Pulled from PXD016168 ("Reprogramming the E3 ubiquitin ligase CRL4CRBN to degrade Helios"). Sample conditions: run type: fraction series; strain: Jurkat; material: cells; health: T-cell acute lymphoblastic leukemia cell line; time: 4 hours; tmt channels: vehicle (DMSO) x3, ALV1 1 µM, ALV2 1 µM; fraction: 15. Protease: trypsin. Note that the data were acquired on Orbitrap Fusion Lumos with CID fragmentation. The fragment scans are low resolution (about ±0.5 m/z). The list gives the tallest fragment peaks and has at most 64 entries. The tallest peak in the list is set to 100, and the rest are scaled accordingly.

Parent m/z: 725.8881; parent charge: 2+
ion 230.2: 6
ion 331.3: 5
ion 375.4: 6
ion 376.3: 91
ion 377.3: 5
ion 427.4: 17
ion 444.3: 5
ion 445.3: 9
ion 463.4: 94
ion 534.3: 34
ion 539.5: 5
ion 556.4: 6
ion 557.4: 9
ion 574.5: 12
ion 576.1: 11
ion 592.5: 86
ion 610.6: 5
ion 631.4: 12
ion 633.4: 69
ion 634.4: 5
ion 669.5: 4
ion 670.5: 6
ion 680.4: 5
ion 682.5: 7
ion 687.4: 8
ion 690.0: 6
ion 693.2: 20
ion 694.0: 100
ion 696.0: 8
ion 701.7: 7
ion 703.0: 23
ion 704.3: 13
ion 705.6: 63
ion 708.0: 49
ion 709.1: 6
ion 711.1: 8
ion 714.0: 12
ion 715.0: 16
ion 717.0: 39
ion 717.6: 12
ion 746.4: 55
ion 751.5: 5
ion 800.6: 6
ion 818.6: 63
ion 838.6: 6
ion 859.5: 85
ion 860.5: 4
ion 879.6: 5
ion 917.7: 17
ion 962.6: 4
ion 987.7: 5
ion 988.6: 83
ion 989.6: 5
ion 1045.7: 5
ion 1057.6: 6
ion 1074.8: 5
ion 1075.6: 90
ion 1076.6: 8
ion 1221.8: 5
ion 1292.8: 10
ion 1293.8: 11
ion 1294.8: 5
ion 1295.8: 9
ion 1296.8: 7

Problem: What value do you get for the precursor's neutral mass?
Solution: 1449.762 Da = 2 × (m/z − 1.00728).

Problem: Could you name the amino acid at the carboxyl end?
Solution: Lysine, symbol K.

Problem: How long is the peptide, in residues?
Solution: It has 11 residues.

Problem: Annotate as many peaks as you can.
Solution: y1 +K[TMT6plex] = 376.3 | y2 +S = 463.4 | y3 +E = 592.5 | y4 +L = 705.6 | y5 +L = 818.6 | y6 +V = 917.7 | y8 +GA = 1045.7 | y10²⁺ +ES = 631.4 | b5 = 534.3 | b6 +V = 633.4 | b7 +L = 746.4 | b8 +L = 859.5 | b9 +E = 988.6 | b10 +S = 1075.6 | y3-H2O = 574.5 | y5-H2O = 800.6 | b4-H2O = 445.3 | b10-H2O = 1057.6 | prec-H2O²⁺ = 717.0 | y1 isotope = 377.3 | b6 isotope = 634.4 | b8 isotope = 860.5 | b9 isotope = 989.6 | b10 isotope = 1076.6

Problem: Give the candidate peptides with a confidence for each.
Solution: {"[Acetyl]-M[Oxidation]ESGAVLLESK[TMT6plex]": "99%"}

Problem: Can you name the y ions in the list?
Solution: y1, y2, y3, y4, y5, y6, y8 and y10.

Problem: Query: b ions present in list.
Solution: b5, b6, b7, b8, b9 and b10.

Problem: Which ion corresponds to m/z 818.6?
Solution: The ion observed at m/z 818.6 is y5. It represents the last 5 residues (LLESK), charge 1+.